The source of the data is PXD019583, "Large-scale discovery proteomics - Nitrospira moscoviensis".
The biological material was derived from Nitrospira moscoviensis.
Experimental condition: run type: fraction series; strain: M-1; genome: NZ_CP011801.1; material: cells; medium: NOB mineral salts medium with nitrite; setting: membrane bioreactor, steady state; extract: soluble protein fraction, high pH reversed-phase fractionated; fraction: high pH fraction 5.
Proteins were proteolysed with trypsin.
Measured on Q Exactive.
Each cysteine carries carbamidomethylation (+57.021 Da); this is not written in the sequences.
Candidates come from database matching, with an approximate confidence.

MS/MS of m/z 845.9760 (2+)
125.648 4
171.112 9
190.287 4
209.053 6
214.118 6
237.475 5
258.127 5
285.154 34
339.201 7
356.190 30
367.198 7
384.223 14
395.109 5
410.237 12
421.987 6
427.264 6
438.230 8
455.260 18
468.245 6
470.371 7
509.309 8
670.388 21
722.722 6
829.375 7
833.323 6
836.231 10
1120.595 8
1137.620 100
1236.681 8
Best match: VAVNAVPGLAEPLVEGR
Confidence: 90%
PTMs: none | Monoisotopic mass: 1689.9414 Da | Bond coverage: 5 of 16 | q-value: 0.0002 | From protein: Phosphoenolpyruvate synthase (ppsA, A0A0K2G7D9) | Position in protein: 202-218 | Measured neutral mass: 1689.937 Da | Residues the ladder does not order: V1-A2, V3-N4, P7-E11, P12-R17
Peak identities:
  1137.62 y11
  285.15 internal AVN
  356.19 internal AVNA
  670.39 y6
  455.26 b5
  384.22 b4
  171.11 b2
  1236.68 y12
  438.23 b5-NH3
  1120.60 y11-NH3
  367.20 b4-NH3
  339.20 internal PGLA
  427.26 a5
  468.25 internal PGLAE
  214.12 internal VN